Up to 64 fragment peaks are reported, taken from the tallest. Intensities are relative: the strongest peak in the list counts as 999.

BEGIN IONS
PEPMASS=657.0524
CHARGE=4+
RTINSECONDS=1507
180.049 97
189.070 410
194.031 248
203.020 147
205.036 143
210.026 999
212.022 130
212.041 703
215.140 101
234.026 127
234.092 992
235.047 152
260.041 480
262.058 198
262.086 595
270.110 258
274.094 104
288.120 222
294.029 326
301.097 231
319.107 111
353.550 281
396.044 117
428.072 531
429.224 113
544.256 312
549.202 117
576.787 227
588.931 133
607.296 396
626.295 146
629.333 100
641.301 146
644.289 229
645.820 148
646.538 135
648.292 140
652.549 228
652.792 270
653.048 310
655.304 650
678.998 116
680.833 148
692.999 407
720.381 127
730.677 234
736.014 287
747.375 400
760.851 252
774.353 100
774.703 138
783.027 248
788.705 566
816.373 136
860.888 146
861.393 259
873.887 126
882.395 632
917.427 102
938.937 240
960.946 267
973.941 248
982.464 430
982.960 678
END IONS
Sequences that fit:
* C(cam)TGTELSLDQC(cam)AHHGTHITC(cam)K(carb)R | 80%
Peak assignments:
  215.140 internal-IT
  234.092 a2
  262.086 b2
  270.110 internal-GTE-H2O
  288.120 internal-GTE
  301.097 b3-H2O
  319.107 b3
  429.224 y6^2+
  549.202 b5
  576.787 y9^2+
  607.296 y4
  626.295 y15^3+
  652.549 parent-H2O^4+
  652.792 parent-NH3^4+
  653.048 parent-NH3^4+ 13C
  655.304 y16^3+
  680.833 y11^2+
  692.999 y17^3+
  720.381 y5
  736.014 y18^3+
  760.851 y12^2+
  788.705 y20^3+
  816.373 y13-NH3^2+
  873.887 y14-NH3^2+
  882.395 y14^2+
  938.937 y15^2+
  973.941 y16-NH3^2+

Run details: The sample material stems from Homo sapiens. Enzyme used for proteolysis: trypsin. Tandem mass spectra were obtained by HCD.